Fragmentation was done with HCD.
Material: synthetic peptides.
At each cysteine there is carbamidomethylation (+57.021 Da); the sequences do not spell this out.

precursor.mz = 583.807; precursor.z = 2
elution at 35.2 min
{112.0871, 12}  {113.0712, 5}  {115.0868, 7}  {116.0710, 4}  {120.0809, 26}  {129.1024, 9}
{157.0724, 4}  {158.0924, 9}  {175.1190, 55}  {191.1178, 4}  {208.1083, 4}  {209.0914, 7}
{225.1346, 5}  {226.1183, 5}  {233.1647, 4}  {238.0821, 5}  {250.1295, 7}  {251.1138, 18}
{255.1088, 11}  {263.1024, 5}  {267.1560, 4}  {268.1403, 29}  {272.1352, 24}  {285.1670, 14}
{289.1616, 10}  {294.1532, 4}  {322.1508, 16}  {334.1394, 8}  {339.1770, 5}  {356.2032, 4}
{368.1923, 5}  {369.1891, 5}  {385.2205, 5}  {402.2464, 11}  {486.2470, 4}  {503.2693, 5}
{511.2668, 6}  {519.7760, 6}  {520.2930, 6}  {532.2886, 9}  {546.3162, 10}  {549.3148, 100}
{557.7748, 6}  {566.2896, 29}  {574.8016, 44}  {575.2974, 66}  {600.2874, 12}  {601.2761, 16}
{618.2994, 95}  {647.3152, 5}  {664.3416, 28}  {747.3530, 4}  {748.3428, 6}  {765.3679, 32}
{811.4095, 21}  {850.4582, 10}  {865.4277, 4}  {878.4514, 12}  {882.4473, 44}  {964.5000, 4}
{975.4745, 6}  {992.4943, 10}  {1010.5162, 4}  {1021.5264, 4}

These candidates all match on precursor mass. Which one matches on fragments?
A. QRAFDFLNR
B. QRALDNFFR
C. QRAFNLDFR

A
Matched b and y ion counts: 15 for A, 7 for B and 9 for C.

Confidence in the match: very strong, 99%
Interpreted peaks: imm(R-NH3) at 112.0871 | imm(F) at 120.0809 | y1-NH3 at 158.0924 | y1 at 175.1190 | internal-FD at 263.1024 | b2-H2O at 267.1560 | b2-NH3 at 268.1403 | y2-NH3 at 272.1352 | b2 at 285.1670 | y2 at 289.1616 | internal-AFD at 334.1394 | b3-NH3 at 339.1770 | b3 at 356.2032 | y3-NH3 at 385.2205 | y3 at 402.2464 | b4-NH3 at 486.2470 | b4 at 503.2693 | y8-NH3(2+) at 511.2668 | y8(2+) at 519.7760 | y4-NH3 at 532.2886 | y4 at 549.3148 | prec-H2O(2+) at 574.8016 | prec-NH3(2+) at 575.2974 | b5-H2O at 600.2874 | b5-NH3 at 601.2761 | b5 at 618.2994 | y5-NH3 at 647.3152 | y5 at 664.3416 | b6-H2O at 747.3530 | b6-NH3 at 748.3428 | b6 at 765.3679 | y6 at 811.4095 | a7 at 850.4582 | y7-NH3 at 865.4277 | b7 at 878.4514 | y7 at 882.4473 | a8 at 964.5000 | b8-NH3 at 975.4745 | b8 at 992.4943 | y8-NH3 at 1021.5264